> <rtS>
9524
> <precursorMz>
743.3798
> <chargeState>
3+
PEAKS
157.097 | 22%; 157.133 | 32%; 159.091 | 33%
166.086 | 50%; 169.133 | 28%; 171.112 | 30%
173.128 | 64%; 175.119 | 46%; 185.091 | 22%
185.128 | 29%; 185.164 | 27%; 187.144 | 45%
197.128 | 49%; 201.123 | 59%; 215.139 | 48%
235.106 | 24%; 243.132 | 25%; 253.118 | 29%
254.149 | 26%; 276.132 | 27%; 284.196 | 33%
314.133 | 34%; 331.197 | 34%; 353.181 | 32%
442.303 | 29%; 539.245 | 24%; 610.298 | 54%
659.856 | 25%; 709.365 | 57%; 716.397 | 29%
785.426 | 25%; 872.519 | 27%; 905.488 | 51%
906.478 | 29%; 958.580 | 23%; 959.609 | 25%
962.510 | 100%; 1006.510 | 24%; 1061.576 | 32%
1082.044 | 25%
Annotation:
962.510 → y9
709.365 → y6
610.298 → y5
905.488 → y8
197.128 → b2-H2O
215.139 → b2
187.144 → a2
159.091 → immonium W
1061.576 → y10
254.149 → int(VGP)
785.426 → b8-H2O
Interpretation: TLTMVSLGC[+57.0215]GFVGPVVGGWYK
Conf.: 90%
Could also be: none
Modified residues: carbamidomethylation on C9
Theoretical neutral mass: 2227.1170 Da
Mass error: +0.3 ppm
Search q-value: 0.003
From protein: Mitochondrial inner membrane protein Mpv17 (Mpv17, P19258)
Residues: 51-71
Order not shown by the fragments: T1-L2, T3-F11, P14-V15, G17-K21

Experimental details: The sample is from Mus musculus. Conditions of this sample: genotype: wild type. Enzymatic digestion was performed using trypsin. The instrument in this experiment was Q Exactive Plus; ions were fragmented by HCD.